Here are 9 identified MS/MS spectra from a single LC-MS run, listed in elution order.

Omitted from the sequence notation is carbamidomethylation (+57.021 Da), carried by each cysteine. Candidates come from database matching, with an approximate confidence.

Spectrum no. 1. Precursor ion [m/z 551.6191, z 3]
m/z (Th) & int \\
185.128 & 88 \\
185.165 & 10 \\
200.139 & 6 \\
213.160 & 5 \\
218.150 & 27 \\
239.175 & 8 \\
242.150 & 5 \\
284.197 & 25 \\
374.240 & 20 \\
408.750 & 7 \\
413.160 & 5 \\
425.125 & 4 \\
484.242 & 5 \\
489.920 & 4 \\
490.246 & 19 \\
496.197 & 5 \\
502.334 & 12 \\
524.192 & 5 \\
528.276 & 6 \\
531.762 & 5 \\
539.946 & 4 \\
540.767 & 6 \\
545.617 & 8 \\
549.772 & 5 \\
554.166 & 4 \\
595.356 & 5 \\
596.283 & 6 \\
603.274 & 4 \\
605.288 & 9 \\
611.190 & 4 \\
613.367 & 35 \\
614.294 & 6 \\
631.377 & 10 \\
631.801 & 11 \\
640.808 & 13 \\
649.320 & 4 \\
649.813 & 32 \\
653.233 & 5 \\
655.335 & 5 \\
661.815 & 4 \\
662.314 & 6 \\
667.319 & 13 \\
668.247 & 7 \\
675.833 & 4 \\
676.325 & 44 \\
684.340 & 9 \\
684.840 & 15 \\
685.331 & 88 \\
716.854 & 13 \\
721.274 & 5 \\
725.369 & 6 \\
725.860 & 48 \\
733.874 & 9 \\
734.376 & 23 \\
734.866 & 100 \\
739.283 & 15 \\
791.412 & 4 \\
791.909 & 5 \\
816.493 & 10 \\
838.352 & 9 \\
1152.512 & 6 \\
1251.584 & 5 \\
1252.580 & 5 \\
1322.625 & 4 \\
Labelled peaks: 218.150 -> y2 | 374.240 -> y4 | 502.334 -> y5 | 631.377 -> y6 | 816.493 -> y8 | 408.750 -> y8^2 | 549.772 -> y10^2 | 614.294 -> y11^2 | 649.813 -> y12^2 | 685.331 -> y13^2 | 734.866 -> y14^2 | 490.246 -> y14^3 | 791.412 -> y15^2 | 185.128 -> b2 | 284.197 -> b3 | 200.139 -> y2-H2O | 613.367 -> y6-H2O | 540.767 -> y10-H2O^2 | 605.288 -> y11-H2O^2 | 640.808 -> y12-H2O^2 | 676.325 -> y13-H2O^2 | 725.860 -> y14-H2O^2 | 631.801 -> b12-NH3^2 | 545.617 -> precursor-H2O^3 | 185.165 -> int(LV-CO) | 213.160 -> int(LV) | 242.150 -> int(VAA) | 425.125 -> int(AAEE[+23.9581]) | 791.909 -> y15^2 13C
Candidates: {"ALVAAEEEGKEKGVAK plus an aluminium ion in place of three protons (+23.958 Da), site not determined": "probable"}
Measured neutral mass: 1651.835 Da

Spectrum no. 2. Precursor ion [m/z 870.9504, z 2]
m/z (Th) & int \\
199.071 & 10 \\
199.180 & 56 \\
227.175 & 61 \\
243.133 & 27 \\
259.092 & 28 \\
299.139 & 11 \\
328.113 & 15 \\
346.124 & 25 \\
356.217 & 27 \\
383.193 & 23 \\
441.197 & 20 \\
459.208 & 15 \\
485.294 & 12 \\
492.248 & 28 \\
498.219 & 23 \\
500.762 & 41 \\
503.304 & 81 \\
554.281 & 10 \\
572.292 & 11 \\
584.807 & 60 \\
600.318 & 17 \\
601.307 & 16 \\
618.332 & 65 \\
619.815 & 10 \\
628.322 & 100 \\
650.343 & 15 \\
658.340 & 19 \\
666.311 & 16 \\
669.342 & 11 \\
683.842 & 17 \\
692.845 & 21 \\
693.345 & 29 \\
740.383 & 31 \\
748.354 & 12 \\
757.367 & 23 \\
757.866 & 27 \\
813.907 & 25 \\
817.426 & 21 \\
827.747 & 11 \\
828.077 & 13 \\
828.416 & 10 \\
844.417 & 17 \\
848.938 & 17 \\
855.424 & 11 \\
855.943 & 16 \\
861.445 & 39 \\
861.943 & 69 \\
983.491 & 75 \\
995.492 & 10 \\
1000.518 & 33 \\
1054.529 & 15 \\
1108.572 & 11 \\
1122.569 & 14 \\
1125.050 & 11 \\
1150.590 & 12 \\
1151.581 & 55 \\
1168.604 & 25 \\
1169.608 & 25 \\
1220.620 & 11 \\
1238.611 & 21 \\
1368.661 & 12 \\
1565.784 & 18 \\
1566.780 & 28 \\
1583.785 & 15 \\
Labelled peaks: 503.304 -> y4 | 618.332 -> y5 | 1000.518 -> y9 | 500.762 -> y9^2 | 1168.604 -> y11 | 584.807 -> y11^2 | 628.322 -> y12^2 | 692.845 -> y13^2 | 757.367 -> y14^2 | 813.907 -> y15^2 | 227.175 -> b2 | 356.217 -> b3 | 572.292 -> b5 | 669.342 -> b6 | 740.383 -> b7 | 1122.569 -> b11 | 1565.784 -> b15 | 485.294 -> y4-H2O | 600.318 -> y5-H2O | 601.307 -> y5-NH3 | 983.491 -> y9-NH3 | 492.248 -> y9-NH3^2 | 1054.529 -> y10-NH3 | 1150.590 -> y11-H2O | 1151.581 -> y11-NH3 | 1238.611 -> y12-NH3 | 619.815 -> y12-NH3^2 | 683.842 -> y13-H2O^2 | 748.354 -> y14-H2O^2 | 554.281 -> b5-H2O | 199.180 -> a2 | 861.445 -> precursor-H2O^2 | 861.943 -> precursor-NH3^2 | 243.133 -> int(LE) | 259.092 -> int(EE) | 328.113 -> int(EES-H2O) | 346.124 -> int(EES) | 383.193 -> int(PGLD) | 459.208 -> int(LEES) | 498.219 -> int(PGLDD) | 693.345 -> y13^2 13C | 757.866 -> y14^2 13C | 1169.608 -> y11 13C | 1566.780 -> b15 13C
Candidates: {"ILEESPAPGLDDATRR picked at isotope +1": "secure"}
Mods: none | Monoisotopic mass: 1738.8850 Da | Measured neutral mass: 1739.886 Da (M+1 peak)

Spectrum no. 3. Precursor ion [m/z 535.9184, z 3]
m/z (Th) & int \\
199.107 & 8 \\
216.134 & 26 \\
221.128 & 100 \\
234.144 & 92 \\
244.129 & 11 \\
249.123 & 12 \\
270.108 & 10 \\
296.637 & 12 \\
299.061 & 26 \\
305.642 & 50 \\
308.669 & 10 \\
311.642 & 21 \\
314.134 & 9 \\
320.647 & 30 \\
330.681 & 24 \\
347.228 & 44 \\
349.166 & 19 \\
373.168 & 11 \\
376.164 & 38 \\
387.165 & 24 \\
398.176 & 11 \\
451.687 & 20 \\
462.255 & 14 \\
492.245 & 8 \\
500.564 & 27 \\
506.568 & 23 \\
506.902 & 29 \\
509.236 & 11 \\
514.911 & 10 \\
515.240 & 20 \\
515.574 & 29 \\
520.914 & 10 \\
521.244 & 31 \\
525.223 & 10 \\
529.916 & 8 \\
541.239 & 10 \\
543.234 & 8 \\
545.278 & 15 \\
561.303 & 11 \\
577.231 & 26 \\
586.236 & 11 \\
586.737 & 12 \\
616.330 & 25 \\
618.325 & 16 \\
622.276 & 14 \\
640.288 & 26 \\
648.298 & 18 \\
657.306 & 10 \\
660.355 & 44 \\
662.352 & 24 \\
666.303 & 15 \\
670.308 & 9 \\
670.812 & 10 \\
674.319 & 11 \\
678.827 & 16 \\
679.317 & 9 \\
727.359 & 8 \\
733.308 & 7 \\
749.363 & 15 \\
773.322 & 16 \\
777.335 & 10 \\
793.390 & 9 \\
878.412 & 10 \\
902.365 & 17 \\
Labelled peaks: 234.144 -> y2 | 347.228 -> y3 | 462.255 -> y4 | 660.355 -> y6 | 330.681 -> y6^2 | 679.317 -> y12^2 | 249.123 -> b2 | 492.245 -> b4 | 662.352 -> b6 | 793.390 -> b7 | 216.134 -> y2-H2O | 398.176 -> y7-H2O^2 | 670.308 -> y12-H2O^2 | 221.128 -> a2 | 529.916 -> precursor-H2O^3 | 314.134 -> int(PTD) | 670.812 -> y12-H2O^2 13C
Candidates: {"TFKDLGMEPTDISK with an aluminium ion in place of three protons (+23.958 Da); the site is not settled": "probable"}
Measured neutral mass: 1604.733 Da

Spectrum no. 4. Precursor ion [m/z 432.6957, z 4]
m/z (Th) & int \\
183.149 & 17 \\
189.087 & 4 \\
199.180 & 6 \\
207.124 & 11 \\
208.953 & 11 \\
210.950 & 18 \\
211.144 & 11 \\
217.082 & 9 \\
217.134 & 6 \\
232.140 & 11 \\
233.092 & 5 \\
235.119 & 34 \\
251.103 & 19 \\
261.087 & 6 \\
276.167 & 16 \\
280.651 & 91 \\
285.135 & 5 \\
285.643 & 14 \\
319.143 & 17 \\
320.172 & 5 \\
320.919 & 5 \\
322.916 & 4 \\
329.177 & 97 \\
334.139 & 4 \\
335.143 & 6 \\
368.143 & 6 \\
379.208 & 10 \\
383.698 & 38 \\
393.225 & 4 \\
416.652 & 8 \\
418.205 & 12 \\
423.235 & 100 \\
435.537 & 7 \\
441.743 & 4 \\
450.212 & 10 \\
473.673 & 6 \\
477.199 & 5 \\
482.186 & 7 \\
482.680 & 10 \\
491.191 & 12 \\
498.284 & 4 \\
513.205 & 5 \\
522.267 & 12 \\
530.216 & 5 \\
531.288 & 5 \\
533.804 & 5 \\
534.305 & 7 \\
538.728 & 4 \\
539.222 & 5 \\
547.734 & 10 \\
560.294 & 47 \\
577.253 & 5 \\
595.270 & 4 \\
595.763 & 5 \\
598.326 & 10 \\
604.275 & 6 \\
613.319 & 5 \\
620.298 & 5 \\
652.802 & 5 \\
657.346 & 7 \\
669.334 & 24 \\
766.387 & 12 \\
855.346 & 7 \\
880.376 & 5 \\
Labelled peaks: 276.167 -> y2 | 423.235 -> y3 | 560.294 -> y4 | 280.651 -> y4^2 | 657.346 -> y5 | 329.177 -> y5^2 | 513.205 -> y8^2 | 450.212 -> y11^3 | 217.082 -> b2 | 477.199 -> b4 | 320.172 -> y5-H2O^2 | 189.087 -> a2 | 183.149 -> int(PL-CO) | 207.124 -> int(PH-CO) | 211.144 -> int(PL) | 235.119 -> int(PH) | 285.135 -> int(HF)
Candidates: {"TDYPLIDNDPHFTR plus an aluminium ion in place of three protons (+23.958 Da), site not determined": "probable"}
Measured neutral mass: 1726.754 Da

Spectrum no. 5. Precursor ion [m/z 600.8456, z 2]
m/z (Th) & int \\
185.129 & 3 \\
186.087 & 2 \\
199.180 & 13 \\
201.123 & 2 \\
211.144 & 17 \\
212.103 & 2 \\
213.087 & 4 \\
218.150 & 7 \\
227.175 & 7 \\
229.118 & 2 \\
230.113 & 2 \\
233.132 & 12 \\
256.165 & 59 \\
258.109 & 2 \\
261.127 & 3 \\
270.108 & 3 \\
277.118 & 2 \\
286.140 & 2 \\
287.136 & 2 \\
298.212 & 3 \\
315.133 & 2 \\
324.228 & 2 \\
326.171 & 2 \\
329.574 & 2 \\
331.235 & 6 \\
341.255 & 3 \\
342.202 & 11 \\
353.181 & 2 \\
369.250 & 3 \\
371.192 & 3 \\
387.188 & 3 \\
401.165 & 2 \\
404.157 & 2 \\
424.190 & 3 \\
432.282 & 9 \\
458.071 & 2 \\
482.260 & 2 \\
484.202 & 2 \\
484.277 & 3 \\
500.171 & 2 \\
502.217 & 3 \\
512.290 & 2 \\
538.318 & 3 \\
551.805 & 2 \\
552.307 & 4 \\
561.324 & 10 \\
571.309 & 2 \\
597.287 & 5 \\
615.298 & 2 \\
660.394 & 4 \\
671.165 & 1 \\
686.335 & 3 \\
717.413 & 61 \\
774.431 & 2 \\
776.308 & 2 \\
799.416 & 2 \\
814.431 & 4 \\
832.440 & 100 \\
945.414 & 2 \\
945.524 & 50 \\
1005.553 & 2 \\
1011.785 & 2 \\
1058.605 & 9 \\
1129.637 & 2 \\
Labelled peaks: 218.150 -> y2 | 331.235 -> y3 | 432.282 -> y4 | 561.324 -> y5 | 660.394 -> y6 | 717.413 -> y7 | 832.440 -> y8 | 945.524 -> y9 | 1058.605 -> y10 | 1129.637 -> y11 | 256.165 -> b3 | 369.250 -> b4 | 484.277 -> b5 | 201.123 -> y2-NH3 | 814.431 -> y8-H2O | 341.255 -> a4 | 185.129 -> int(AL) | 199.180 -> int(LL-CO) | 227.175 -> int(LL) | 229.118 -> int(LN[+0.9840]) | 286.140 -> int(LN[+0.9840]G) | 298.212 -> int(ALL) | 342.202 -> int(LLN[+0.9840]) | 387.188 -> int(GVET) | 401.165 -> int(N[+0.9840]GVE)
Candidates: {"AALLN[+0.9840]GVETLAK": "secure"}
Mods: deamidation on N5 | Monoisotopic mass: 1199.6762 Da | Measured neutral mass: 1199.677 Da

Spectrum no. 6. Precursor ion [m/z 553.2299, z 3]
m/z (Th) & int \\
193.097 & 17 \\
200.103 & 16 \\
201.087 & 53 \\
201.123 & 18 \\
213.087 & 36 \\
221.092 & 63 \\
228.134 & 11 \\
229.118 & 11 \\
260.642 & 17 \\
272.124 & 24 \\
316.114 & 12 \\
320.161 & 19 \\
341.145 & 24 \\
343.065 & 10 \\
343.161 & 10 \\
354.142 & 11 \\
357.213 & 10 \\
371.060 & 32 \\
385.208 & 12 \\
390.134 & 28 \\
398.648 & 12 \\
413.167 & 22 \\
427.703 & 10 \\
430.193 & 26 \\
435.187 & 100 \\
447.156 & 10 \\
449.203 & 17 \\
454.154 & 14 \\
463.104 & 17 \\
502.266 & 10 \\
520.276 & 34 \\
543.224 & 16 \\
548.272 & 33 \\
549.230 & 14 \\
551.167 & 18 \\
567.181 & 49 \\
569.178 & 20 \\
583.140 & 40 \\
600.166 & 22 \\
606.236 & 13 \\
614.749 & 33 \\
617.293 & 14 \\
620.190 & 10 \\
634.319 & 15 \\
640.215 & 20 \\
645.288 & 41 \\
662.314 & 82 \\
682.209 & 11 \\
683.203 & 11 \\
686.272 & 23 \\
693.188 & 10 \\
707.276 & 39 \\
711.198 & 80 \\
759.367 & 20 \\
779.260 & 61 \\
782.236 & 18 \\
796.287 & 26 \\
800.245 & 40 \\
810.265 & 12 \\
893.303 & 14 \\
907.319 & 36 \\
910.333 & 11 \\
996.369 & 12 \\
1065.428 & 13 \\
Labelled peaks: 430.193 -> y4 | 569.178 -> y5 | 640.215 -> y6 | 800.245 -> y7 | 996.369 -> y9 | 221.092 -> b2 | 320.161 -> b3 | 435.187 -> b4 | 548.272 -> b5 | 662.314 -> b6 | 759.367 -> b7 | 200.103 -> y2-H2O | 201.087 -> y2-NH3 | 316.114 -> y3-NH3 | 413.167 -> y4-NH3 | 551.167 -> y5-H2O | 782.236 -> y7-H2O | 645.288 -> b6-NH3 | 193.097 -> a2 | 520.276 -> a5 | 634.319 -> a6 | 272.124 -> int(GVD) | 341.145 -> int(PDQ) | 343.161 -> int(DIN) | 371.060 -> int(CAD[+23.9581]) | 385.208 -> int(GVDI) | 567.181 -> int(PVCAD[+23.9581])
Candidates: {"YGVDINPVCADPDQA with an aluminium ion in place of three protons (+23.958 Da) (unlocalised)": "probable"}
Measured neutral mass: 1656.668 Da

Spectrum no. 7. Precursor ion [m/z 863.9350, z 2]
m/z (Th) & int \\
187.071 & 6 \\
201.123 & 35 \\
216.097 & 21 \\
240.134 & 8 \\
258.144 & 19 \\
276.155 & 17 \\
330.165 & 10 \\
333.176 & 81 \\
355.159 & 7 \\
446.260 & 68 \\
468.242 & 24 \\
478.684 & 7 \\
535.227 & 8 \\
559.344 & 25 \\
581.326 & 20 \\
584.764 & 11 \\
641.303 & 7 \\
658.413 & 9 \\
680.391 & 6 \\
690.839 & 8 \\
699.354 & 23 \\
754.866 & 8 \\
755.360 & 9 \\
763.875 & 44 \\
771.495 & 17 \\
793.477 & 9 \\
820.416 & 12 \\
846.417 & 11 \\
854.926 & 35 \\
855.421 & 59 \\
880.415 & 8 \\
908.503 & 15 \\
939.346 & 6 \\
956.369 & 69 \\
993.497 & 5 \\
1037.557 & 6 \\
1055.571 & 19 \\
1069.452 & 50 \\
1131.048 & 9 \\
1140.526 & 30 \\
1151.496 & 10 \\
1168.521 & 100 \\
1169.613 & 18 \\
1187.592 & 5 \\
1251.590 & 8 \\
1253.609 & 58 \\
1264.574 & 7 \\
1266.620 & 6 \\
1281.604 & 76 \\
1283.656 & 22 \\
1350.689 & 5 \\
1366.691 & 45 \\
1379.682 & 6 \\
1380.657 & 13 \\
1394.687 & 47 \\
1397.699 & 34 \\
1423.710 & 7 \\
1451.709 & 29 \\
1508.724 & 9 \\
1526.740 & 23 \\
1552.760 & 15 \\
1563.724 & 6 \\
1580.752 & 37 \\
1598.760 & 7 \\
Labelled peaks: 276.155 -> y2 | 333.176 -> y3 | 446.260 -> y4 | 559.344 -> y5 | 658.413 -> y6 | 771.495 -> y7 | 908.503 -> y8 | 1055.571 -> y9 | 1169.613 -> y10 | 1283.656 -> y11 | 1397.699 -> y12 | 699.354 -> y12^2 | 1526.740 -> y13 | 763.875 -> y13^2 | 820.416 -> y14^2 | 201.123 -> b2 | 330.165 -> b3 | 956.369 -> b8 | 1069.452 -> b9 | 1168.521 -> b10 | 1281.604 -> b11 | 1394.687 -> b12 | 1451.709 -> b13 | 1580.752 -> b14 | 258.144 -> y2-H2O | 1037.557 -> y9-H2O | 1266.620 -> y11-NH3 | 1379.682 -> y12-H2O | 690.839 -> y12-NH3^2 | 1508.724 -> y13-H2O | 754.866 -> y13-H2O^2 | 755.360 -> y13-NH3^2 | 939.346 -> b8-NH3 | 1151.496 -> b10-NH3 | 1264.574 -> b11-NH3 | 1563.724 -> b14-NH3 | 1140.526 -> a10 | 1253.609 -> a11 | 1366.691 -> a12 | 1423.710 -> a13 | 1552.760 -> a14 | 854.926 -> precursor-H2O^2 | 855.421 -> precursor-NH3^2 | 187.071 -> int(GE)
Candidates: {"SLENNNFDLVILGEK with a sodium ion in place of a proton (+21.982 Da); the site is not settled": "probable"}
Measured neutral mass: 1725.855 Da

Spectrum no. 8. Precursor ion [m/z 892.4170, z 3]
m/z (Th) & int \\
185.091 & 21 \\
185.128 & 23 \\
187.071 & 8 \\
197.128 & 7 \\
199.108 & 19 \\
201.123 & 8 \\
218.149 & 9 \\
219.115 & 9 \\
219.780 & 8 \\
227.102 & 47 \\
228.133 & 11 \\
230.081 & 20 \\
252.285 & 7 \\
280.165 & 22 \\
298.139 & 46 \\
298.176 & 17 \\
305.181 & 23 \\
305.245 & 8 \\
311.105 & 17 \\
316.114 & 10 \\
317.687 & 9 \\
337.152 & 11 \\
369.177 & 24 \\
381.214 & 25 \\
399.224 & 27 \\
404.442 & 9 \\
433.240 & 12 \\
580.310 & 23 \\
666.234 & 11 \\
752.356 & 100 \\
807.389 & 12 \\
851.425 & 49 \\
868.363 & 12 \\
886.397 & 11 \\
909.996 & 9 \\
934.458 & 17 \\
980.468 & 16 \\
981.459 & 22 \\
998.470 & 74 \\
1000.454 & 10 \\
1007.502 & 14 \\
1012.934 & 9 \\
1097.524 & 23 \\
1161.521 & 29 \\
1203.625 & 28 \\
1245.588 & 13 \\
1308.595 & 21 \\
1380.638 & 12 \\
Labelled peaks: 218.149 -> y2 | 305.181 -> y3 | 433.240 -> y4 | 580.310 -> y5 | 752.356 -> y7 | 851.425 -> y8 | 1161.521 -> y10 | 1308.595 -> y11 | 185.128 -> b2 | 998.470 -> b10 | 201.123 -> y2-NH3 | 934.458 -> y9-CH4SO | 1097.524 -> y10-CH4SO | 868.363 -> b9-NH3 | 980.468 -> b10-H2O | 981.459 -> b10-NH3 | 187.071 -> int(GE) | 199.108 -> int(PE-CO) | 219.115 -> int(AF) | 227.102 -> int(PE) | 228.133 -> int(LN) | 298.139 -> int(PEA) | 311.105 -> int(YM[+15.9949]) | 369.177 -> int(PEAA)
Candidates: {"AILNGEGDDLPEAAFYM[+15.9949]VGDFQSAK picked at isotope +1": "probable"}
Mods: oxidation on M17 | Monoisotopic mass: 2673.2268 Da | Measured neutral mass: 2674.229 Da (M+1 peak)

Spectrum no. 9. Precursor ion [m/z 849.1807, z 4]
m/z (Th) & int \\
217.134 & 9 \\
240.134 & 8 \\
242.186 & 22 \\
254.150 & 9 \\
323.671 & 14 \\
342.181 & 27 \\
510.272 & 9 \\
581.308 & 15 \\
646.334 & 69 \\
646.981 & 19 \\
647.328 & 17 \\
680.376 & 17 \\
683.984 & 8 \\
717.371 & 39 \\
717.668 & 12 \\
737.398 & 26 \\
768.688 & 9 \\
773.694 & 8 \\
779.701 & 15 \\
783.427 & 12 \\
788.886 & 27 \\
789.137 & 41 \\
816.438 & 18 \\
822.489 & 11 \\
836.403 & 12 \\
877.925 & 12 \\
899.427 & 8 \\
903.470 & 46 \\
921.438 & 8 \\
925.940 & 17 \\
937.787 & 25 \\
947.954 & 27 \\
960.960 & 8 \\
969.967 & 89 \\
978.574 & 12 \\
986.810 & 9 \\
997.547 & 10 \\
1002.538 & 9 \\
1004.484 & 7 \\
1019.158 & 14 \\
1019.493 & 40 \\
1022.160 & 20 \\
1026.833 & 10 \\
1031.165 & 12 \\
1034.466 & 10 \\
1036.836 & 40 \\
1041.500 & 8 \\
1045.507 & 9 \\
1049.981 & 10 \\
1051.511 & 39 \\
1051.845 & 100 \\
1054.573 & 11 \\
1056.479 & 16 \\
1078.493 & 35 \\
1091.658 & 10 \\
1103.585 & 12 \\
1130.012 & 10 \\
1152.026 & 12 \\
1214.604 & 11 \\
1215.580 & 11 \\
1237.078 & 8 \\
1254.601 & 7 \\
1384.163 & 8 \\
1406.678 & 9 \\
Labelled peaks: 646.334 -> y5 | 323.671 -> y5^2 | 717.371 -> y6 | 816.438 -> y7 | 903.470 -> y8 | 1002.538 -> y9 | 1103.585 -> y10 | 877.925 -> y16^2 | 921.438 -> y17^2 | 969.967 -> y18^2 | 1049.981 -> y19^2 | 1078.493 -> y20^2 | 1152.026 -> y21^2 | 1237.078 -> y23^2 | 788.886 -> y30^4 | 242.186 -> b2 | 822.489 -> b8 | 978.574 -> b10 | 1091.658 -> b11 | 960.960 -> y18-H2O^2 | 240.134 -> int(PAA) | 342.181 -> int(PPF) | 510.272 -> int(PPFPA) | 581.308 -> int(PPFPAA) | 789.137 -> y30^4 13C
Candidates: {"LKPPFPAAVGLFGCPSTVANVETVSVAPTICR and a calcium ion in place of two protons (+37.947 Da), position not fixed by the fragments": "probable"}
Measured neutral mass: 3392.694 Da

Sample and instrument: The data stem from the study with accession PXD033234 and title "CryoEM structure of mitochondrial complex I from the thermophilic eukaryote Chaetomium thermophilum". Biological source: Thermochaetoides thermophila. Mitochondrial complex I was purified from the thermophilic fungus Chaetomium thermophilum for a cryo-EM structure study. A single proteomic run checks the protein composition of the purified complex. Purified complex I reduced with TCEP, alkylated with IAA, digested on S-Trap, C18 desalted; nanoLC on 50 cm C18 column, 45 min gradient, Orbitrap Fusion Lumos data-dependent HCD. The sample: material: purified mitochondrial complex I. Cleavage enzyme: trypsin. Measured on Orbitrap Fusion Lumos (HCD).